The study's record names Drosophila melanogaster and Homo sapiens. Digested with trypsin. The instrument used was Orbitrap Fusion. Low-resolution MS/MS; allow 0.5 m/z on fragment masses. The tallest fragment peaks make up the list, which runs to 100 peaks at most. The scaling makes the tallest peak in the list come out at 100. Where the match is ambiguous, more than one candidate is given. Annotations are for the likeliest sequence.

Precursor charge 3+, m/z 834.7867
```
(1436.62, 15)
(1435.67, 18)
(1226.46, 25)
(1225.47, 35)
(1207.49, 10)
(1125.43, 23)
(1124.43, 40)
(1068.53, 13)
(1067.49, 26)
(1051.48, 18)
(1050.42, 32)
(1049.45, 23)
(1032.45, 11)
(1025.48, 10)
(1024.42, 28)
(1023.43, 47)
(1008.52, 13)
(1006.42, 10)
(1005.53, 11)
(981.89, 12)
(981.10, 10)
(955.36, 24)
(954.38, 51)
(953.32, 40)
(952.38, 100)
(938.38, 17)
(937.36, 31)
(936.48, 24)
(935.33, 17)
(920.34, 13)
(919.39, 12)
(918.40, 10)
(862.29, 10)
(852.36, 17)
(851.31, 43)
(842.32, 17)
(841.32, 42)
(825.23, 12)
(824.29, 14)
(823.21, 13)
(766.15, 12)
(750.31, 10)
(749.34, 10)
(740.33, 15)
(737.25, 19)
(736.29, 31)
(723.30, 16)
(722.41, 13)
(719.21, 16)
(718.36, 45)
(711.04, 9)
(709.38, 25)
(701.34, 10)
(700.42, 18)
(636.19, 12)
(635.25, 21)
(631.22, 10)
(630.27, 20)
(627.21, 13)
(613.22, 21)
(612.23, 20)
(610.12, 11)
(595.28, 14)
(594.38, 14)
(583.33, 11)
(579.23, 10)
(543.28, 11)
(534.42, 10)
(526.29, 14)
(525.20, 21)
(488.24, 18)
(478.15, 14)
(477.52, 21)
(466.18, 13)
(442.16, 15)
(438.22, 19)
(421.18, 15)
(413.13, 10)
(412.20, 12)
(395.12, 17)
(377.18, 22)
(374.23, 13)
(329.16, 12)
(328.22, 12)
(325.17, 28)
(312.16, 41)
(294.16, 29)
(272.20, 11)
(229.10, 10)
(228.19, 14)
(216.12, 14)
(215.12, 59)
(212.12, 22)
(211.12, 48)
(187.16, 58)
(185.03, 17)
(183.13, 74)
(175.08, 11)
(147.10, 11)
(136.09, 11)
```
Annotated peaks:
- 147.10: y1
- 187.16: a2
- 215.12: b2
- 328.22: b3
- 374.23: y3
- 442.16: b4
- 488.24: y4
- 525.20: b5-H2O
- 543.28: b5
- 612.23: b6-H2O
- 613.22: y11 2+ or b6-NH3
- 630.27: b6
- 631.22: b6 isotope
- 635.25: y5
- 718.36: y13 2+
- 736.29: y6
- 737.25: y6 isotope
- 740.33: b14 2+
- 824.29: b8-NH3
- 841.32: b8
- 842.32: b8 isotope
- 851.31: y7
- 852.36: y7 isotope
- 935.33: y8-NH3
- 937.36: y17 2+ or b9-NH3
- 952.38: y8
- 953.32: y8 isotope
- 954.38: b9
- 955.36: b9 isotope
- 1023.43: y9
- 1024.42: y9 isotope
- 1049.45: b10-H2O
- 1067.49: b10
- 1068.53: b10 isotope
- 1124.43: y10
- 1125.43: y10 isotope
- 1225.47: y11
- 1226.46: y11 isotope
- 1435.67: y13
- 1436.62: y13 isotope
Sequences that fit:
#1 TLLNTSPNLLPITTATDTFNNLK [confident, 99%]
Formula: C111H184N28O37 | Precursor mass error: +0.2 ppm | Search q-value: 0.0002